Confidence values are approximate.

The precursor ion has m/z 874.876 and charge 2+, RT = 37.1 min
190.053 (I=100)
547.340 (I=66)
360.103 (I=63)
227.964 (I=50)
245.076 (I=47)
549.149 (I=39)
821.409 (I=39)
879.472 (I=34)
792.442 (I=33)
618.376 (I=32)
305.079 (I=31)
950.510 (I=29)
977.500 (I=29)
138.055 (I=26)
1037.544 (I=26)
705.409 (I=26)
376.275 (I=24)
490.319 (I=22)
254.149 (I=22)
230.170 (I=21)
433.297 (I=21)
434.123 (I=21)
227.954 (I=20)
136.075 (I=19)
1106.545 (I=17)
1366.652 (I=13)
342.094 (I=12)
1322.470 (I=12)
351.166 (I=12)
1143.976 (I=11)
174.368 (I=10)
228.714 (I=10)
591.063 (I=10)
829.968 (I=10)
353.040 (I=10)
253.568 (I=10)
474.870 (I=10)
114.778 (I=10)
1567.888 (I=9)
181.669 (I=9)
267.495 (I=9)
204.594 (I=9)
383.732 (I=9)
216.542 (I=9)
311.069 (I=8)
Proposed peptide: (ac)-M(ox)DEDYSASSSAGGGK(tmt)
Certainty: 0.99
Elemental formula: C67[13C]4H110N17[15N]O31S; Bonds covered: 14 of 14; Precursor neutral mass: 1747.737 Da; Residues whose order the peaks leave open: none
What each peak is:
376.275  y1 +K(tmt)
433.297  y2 +G
490.319  y3 +G
547.340  y4 +G
618.376  y5 +A
705.409  y6 +S
792.442  y7 +S
879.472  y8 +S
950.510  y9 +A
1037.544  y10 +S
190.053  b1 +(ac)-M(ox)
305.079  b2 +D
434.123  b3 +E
549.149  b4 +D
245.076  DE internal
342.094  DED-H2O internal
360.103  DED internal
136.075  immonium Y
230.170  whole tag

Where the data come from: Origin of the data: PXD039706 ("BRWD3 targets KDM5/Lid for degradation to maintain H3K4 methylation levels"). Species: Drosophila melanogaster. Sample conditions: material: embryos; time: 18-24 h after egg laying; extract: anti-HA immunoprecipitation; mixed conditions: BRWD3-HA IP and Oregon-R control IP, 3 replicates each. Digestion was done with trypsin. Measured on Orbitrap Fusion (HCD).